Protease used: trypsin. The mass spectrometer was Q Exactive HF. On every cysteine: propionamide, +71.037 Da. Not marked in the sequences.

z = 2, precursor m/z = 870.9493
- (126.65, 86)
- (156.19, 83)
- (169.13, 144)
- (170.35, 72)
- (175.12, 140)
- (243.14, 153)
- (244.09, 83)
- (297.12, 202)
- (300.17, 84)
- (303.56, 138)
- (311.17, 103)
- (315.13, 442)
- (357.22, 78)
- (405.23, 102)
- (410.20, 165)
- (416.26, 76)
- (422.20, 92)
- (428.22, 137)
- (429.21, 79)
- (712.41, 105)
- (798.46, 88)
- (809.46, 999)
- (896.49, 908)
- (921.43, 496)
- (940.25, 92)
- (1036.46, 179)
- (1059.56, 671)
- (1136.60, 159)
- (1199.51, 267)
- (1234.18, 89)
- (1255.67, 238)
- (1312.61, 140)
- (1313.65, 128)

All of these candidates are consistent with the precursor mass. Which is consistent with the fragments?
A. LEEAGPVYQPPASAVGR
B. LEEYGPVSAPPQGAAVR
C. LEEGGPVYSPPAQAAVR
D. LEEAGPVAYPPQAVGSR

Selected: C, LEEGGPVYSPPAQAAVR.

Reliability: 0.99
Peak labels: y8+ at 809.46; y9+ at 896.49; y10+ at 1059.56; y12+ at 1255.67; b2+ at 243.14; y1+ at 175.12; y7+ at 712.41; int. GGPV at 311.17; y8++ at 405.23; y4+ at 416.26
Apparently also in the isolation window: ENALLYDPQSSSSSNK, charge 2, m/z 870.41; its peaks: b2+ at 244.09; b3+ at 315.13; b4+ at 428.22; y9+ at 921.43; y11+ at 1199.51; y12+ at 1312.61